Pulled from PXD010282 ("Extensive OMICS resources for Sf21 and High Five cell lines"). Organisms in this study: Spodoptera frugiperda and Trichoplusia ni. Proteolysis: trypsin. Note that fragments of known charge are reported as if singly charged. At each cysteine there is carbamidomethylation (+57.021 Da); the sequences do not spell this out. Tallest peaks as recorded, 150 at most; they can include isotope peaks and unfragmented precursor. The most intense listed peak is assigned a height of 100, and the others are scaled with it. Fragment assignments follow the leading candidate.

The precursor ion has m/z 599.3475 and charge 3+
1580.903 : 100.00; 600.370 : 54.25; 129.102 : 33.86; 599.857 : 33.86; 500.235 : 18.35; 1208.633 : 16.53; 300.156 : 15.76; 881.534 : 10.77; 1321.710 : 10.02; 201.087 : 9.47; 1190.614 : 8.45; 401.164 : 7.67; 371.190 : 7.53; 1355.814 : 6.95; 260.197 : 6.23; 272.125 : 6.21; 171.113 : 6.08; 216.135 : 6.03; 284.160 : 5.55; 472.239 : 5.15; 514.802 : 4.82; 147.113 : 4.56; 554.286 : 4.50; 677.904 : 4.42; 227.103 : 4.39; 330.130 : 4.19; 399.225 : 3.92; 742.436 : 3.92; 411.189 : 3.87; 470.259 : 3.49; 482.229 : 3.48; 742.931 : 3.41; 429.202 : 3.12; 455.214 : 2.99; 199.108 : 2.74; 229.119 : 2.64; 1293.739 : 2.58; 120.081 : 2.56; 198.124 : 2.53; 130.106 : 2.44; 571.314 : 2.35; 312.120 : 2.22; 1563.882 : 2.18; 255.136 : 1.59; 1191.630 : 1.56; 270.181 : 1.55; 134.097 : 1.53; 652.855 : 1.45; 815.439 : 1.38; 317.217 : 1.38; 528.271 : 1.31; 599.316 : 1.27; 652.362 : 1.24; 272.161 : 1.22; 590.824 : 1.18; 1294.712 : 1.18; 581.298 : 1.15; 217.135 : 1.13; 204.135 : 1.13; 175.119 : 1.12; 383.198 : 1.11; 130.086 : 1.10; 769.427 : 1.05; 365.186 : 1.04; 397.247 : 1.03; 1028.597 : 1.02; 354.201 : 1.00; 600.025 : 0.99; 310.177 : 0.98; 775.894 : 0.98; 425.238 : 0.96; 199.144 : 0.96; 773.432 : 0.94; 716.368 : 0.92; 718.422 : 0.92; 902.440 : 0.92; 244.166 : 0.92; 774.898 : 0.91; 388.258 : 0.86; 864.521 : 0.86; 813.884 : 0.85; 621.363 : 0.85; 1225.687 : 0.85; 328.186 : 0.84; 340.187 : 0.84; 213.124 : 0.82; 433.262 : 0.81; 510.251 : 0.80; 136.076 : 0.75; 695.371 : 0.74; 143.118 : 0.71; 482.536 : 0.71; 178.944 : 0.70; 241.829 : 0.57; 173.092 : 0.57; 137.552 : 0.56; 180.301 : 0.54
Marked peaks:
* 147.113 = y(1)
* 260.197 = y(2)
* 621.363 = y(11)^2
* 677.904 = y(12)^2
* 742.436 = y(13)^2
* 1580.903 = y(14)
* 216.135 = b(2)
* 129.102 = y(1)-18
* 130.086 = y(1)-17
* 1563.882 = y(14)-17
* 198.124 = b(2)-18
* 199.108 = b(2)-17
* 652.855 = b(12)-18^2
* 300.156 = ELG internal
* 340.187 = PEL internal
* 130.106 = y(1)-18 M+1
Interpretation: SKPELGNTREPLTILK - high
Modifications: none | Calculated mass: 1795.0203 Da | Precursor mass error: +0.2 ppm | Intensity explained: 38% | Cleavages seen: 6 of 15 | Protein: Ribosome biogenesis protein WDR12 homolog (LOC113498561, A0A7E5W1M2) | Measured neutral mass: 1795.021 Da | Order taken from the database: S1-K2, G6-I14